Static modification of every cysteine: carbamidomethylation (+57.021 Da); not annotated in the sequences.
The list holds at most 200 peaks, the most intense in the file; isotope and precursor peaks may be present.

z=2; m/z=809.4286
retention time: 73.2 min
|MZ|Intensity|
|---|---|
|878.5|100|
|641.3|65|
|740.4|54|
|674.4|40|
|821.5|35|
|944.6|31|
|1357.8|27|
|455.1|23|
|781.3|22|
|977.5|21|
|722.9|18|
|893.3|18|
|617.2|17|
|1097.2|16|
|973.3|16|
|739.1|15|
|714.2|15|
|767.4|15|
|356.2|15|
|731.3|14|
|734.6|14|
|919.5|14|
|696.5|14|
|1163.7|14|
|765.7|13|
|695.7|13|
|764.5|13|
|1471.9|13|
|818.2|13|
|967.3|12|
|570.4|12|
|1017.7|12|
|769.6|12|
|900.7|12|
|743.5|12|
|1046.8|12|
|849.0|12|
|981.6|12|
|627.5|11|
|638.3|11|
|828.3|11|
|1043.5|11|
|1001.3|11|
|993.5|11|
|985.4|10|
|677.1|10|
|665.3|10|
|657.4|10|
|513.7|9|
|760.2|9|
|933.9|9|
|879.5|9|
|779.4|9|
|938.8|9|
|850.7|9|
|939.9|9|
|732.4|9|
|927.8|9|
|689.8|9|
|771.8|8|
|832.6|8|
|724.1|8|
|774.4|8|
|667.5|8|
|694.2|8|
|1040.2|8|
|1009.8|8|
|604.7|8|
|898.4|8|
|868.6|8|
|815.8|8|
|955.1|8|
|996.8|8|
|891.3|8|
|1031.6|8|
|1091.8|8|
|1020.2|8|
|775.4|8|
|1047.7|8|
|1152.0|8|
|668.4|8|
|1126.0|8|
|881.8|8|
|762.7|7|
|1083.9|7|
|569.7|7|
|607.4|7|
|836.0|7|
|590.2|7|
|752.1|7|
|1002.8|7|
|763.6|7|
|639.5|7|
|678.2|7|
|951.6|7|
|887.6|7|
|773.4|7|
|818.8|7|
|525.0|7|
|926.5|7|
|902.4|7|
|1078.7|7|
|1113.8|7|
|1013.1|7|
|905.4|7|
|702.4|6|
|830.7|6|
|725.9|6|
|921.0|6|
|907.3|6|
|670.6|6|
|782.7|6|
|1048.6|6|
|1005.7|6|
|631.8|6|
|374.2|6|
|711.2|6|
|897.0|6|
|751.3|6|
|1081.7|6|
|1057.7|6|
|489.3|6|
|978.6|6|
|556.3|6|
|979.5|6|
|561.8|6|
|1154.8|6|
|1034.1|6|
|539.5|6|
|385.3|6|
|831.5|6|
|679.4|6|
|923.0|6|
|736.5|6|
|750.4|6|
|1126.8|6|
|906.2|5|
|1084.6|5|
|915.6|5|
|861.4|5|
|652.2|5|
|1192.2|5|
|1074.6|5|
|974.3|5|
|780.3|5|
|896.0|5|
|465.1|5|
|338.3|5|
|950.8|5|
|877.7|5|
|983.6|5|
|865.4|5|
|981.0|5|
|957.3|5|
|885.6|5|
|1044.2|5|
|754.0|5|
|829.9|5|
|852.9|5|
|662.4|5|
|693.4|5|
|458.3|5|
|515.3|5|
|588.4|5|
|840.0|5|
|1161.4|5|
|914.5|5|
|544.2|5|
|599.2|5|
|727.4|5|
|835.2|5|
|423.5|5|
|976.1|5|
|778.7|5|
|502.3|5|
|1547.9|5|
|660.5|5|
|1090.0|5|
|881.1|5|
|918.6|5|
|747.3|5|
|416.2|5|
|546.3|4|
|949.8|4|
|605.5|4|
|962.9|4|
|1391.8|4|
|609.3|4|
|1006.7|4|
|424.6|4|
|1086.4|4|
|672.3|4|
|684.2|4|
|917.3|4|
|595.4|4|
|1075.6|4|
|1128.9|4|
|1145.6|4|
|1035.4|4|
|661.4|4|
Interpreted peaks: 878.5 -> y_8, 641.3 -> b_6, 740.4 -> b_7, 674.4 -> y_6, 821.5 -> y_7, 944.6 -> b_9, 1357.8 -> b_13, 455.1 -> b_4, 977.5 -> y_9, 617.2 -> y_5, 739.1 -> y_14^2, 356.2 -> b_3, 1163.7 -> y_11, 1471.9 -> b_14, 570.4 -> b_5, 657.4 -> y_6-NH3, 879.5 -> y_8 iso1, 779.4 -> b_8-H2O, 926.5 -> b_9-H2O, 374.2 -> y_3, 978.6 -> y_9 iso1, 780.3 -> b_8-H2O iso1, 338.3 -> b_3-H2O, 983.6 -> b_10-H2O, 502.3 -> y_4
Ranking: {"[Formyl]-LTIVDAVGFGDQINK": 0.90}
Molecular formula: C72H116N18O24 | Calculated mass: 1616.8410 Da | Intensity explained: 30% | Backbone bonds with an ion: 13 of 14 | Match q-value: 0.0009 | Observed mass: 1616.843 Da | Order not fixed by the main ion series: T2-I3

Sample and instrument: The biological source of the sample is Rattus norvegicus. Cleavage enzyme: trypsin. MS used: LTQ Orbitrap Elite. Fragments were measured at unit resolution, so match them within 0.5 m/z.